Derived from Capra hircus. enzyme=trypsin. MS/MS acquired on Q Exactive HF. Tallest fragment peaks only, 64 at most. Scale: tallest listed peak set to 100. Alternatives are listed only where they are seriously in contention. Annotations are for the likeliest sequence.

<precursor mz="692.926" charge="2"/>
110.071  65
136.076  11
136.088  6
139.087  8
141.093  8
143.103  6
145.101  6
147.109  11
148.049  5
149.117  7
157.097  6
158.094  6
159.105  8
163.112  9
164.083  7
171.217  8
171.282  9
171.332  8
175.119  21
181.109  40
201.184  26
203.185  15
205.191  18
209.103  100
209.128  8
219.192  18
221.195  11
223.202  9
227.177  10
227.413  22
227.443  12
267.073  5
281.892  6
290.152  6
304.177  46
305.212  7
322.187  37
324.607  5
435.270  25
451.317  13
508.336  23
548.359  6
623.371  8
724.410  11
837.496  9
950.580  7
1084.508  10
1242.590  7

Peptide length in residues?
A total of 10 residues.

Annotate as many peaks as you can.
451.32 -> y1 +K[iTRAQ8plex], 508.34 -> y2 +G, 623.37 -> y3 +D, 724.41 -> y4 +T, 837.50 -> y5 +L, 950.58 -> y6 +L, 209.10 -> b2 +HA, 322.19 -> b3 +I, 435.27 -> b4 +I, 548.36 -> b5 +L, 304.18 -> b3-H2O, 181.11 -> a2, 227.18 -> int. II, 110.07 -> imm H, 305.21 -> intact tag

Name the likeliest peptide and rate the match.
HAIILLTDGK[iTRAQ8plex] - 99%

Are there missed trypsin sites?
Count: 0.

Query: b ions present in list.
b2, b3, b4 and b5.